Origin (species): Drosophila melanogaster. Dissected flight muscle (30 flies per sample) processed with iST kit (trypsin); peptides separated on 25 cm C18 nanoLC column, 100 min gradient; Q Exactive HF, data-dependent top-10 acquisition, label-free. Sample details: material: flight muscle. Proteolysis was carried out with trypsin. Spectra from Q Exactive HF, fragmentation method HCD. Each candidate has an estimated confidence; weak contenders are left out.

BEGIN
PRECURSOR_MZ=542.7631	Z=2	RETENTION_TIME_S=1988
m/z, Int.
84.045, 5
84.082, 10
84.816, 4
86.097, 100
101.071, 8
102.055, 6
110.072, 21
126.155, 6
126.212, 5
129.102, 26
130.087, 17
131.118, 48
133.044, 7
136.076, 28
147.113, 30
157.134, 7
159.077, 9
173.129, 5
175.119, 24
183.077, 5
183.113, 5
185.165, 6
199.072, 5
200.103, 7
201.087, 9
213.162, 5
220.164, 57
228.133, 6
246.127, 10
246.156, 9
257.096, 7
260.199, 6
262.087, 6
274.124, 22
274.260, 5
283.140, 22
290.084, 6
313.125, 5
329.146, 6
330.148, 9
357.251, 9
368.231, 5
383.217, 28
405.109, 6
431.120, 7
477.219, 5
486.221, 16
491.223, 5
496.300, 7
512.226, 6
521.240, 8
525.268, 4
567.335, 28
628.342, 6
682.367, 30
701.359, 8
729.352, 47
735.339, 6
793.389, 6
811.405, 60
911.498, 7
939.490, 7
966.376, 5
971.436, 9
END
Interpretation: LC[Carbamidomethyl]EDAIHAR
Match confidence: 99%
Formula: C44H73N15O15S
Monoisotopic mass: 1083.5131 Da
Mass error: -1.4 ppm
Cleavages seen: 8 of 8
Protein: Vinculin (Vinc, O46037)
Position in protein: 622-630
Order not fixed by the main ion series: none
Fragment ions: y1 175.12, y2 246.16, y3 383.22, y4 496.30, y5 567.34, y6 682.37, y7 811.41, y8 971.44, y8^2+ 486.22, b2 274.12, y7-18 793.39, y8-18^2+ 477.22, a2 246.13, internal-C[Carbamidomethyl]ED 405.11, immonium E-18 84.05, immonium L/I 86.10, immonium E 102.06, immonium H 110.07, immonium C(cam) 133.04